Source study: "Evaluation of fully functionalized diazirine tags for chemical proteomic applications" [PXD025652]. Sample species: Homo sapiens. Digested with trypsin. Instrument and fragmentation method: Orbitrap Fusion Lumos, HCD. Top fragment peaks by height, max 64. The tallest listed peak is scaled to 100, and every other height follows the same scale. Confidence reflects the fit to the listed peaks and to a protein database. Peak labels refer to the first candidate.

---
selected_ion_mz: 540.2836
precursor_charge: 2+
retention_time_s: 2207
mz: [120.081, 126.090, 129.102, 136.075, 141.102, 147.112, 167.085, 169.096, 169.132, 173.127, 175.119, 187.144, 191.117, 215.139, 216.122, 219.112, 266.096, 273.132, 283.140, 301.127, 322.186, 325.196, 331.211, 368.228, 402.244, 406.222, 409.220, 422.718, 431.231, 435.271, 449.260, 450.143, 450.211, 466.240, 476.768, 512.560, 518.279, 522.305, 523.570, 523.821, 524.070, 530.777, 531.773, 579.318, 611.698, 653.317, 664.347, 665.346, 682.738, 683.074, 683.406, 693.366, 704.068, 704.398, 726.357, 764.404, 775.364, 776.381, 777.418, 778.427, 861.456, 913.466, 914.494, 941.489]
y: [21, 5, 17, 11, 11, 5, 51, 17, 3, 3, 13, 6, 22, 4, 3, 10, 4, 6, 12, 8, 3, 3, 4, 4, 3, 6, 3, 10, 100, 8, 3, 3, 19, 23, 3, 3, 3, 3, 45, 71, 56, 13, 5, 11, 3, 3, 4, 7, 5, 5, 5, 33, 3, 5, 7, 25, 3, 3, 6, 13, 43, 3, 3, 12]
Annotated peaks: immonium F (120.081); immonium Y (136.075); y1 (175.119); a2 (191.117); b2 (219.112); internal PAN (283.140); y3 (409.220); y8-NH3++ (422.718); y8++ (431.231); y4 (466.240); prec-NH3++ (531.773); y5 (579.318); y6 (693.366); y7 (764.404); y8 (861.456)
Peptide candidates:
* FAPANLGYAR	very strong, 99%
Theoretical neutral mass: 1078.5560 Da | Mass error: -3.1 ppm | Species: Homo sapiens | Order taken from the database: F1-A2, Y8-A9